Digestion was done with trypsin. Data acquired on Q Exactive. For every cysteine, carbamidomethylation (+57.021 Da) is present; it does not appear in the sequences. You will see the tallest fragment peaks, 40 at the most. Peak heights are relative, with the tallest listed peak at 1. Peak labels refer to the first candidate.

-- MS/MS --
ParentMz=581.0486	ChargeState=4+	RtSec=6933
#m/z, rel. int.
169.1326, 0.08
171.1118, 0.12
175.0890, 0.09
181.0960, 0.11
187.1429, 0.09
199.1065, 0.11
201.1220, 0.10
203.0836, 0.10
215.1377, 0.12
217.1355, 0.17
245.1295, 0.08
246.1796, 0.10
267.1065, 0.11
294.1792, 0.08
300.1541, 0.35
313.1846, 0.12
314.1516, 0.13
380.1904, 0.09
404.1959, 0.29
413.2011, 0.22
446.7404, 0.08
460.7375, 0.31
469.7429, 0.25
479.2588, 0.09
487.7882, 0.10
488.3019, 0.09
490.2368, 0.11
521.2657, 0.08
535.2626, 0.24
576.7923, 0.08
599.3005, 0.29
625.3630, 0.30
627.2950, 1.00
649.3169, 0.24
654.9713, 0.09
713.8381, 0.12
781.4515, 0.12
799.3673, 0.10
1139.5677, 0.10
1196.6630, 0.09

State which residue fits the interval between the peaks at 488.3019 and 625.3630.
That is a gap of 137.0611, so it matches histidine (H) (residue mass 137.0589).

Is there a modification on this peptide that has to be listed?
No, none to report.

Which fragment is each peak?
y2 +VK at 246.1796, y4 +EL at 488.3019, y5 +H at 625.3630, y5^2 at 313.1846, y7 +GV at 781.4515, y10 +DEN at 1139.5677, b4 at 490.2368, b5 +H at 627.2950, b5^2 at 314.1516, b7^2 +PT at 413.2011, b8^2 +L at 469.7429, b9^2 +M at 535.2626, b11^2 +ID at 649.3169, b12^2 +E at 713.8381, b14^2 +NG at 799.3673, b17^3 +VHE at 654.9713, b7-H2O^2 at 404.1959, b8-H2O^2 at 460.7375, a5 at 599.3005, precursor-NH3^4 at 576.7923, int PT-CO at 171.1118, int PT-H2O at 181.0960, int TL-CO at 187.1429, int PT at 199.1065, int TL at 215.1377, int LM-CO at 217.1355, int LM at 245.1295, int HE at 267.1065, int HEL at 380.1904, int VHEL at 479.2588

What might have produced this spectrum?
GREFHPTLMIDENGVHELVK
Confidence: 0.99

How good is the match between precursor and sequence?
The m/z calculates to 581.0481, so the error is +0.8 ppm.

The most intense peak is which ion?
The peak at m/z 627.2950 is b5: the first 5 residues (GREFH), charge 1+.

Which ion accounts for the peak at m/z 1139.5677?
Ion y10 is the peak at m/z 1139.5677: the last 10 residues (DENGVHELVK), charge 1+.